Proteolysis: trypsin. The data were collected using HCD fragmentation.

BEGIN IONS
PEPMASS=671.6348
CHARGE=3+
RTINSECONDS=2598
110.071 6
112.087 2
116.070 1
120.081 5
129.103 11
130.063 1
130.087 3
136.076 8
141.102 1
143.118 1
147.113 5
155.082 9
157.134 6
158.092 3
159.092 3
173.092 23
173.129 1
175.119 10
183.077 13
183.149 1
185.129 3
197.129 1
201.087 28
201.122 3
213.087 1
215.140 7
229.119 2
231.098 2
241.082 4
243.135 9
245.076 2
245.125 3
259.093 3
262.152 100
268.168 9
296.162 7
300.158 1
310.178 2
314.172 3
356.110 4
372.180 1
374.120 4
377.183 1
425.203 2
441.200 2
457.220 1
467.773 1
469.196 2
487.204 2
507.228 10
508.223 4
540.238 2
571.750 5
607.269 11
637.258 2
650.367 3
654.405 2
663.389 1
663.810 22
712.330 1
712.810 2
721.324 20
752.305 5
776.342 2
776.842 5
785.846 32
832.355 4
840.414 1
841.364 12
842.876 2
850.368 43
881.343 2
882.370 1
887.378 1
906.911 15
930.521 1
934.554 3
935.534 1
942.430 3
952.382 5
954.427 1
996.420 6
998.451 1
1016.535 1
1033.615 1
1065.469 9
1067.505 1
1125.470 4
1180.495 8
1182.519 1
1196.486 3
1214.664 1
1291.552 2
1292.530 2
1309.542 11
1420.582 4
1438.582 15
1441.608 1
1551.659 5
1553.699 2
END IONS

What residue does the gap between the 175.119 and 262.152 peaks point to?
Spacing 87.033 -> serine (S), residue mass 87.032.

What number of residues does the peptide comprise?
The peptide is 17 residues long.

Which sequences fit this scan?
* EAIEEDLAEGYREMDSR (prob. 0.99)

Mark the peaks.
175.12  y1
262.15  y2
377.18  y3
508.22  y4
637.26  y5
507.23  y8++
571.75  y9++
607.27  y10++
663.81  y11++
721.32  y12++
785.85  y13++
850.37  y14++
906.91  y15++
942.43  y16++
201.09  b2
314.17  b3
158.09  y1-NH3
245.13  y2-NH3
776.34  y6-NH3
996.42  y8-NH3
1125.47  y9-NH3
712.81  y12-NH3++
776.84  y13-H2O++
841.36  y14-H2O++
183.08  b2-H2O
296.16  b3-H2O
425.20  b4-H2O
173.09  a2
157.13  internal AI-CO
185.13  internal AI
201.12  internal DL-CO
215.14  internal IE-CO
229.12  internal DL
231.10  internal EE-CO
241.08  internal EE-H2O
243.14  internal IE
245.08  internal ED
259.09  internal EE
300.16  internal DLA
356.11  internal EED-H2O
372.18  internal IEE
374.12  internal EED
487.20  internal IEED
112.09  immonium R-NH3
136.08  immonium Y

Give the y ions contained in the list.
y1, y2, y3, y4, y5, y8, y9, y10, y11, y12, y13, y14, y15 and y16.

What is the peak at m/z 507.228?
At m/z 507.228: y8++, corresponding to the last 8 residues (GYREMDSR), charge 2+.

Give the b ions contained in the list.
b2 and b3.

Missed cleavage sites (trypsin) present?
Cleavage did not occur after R12; the total is 1.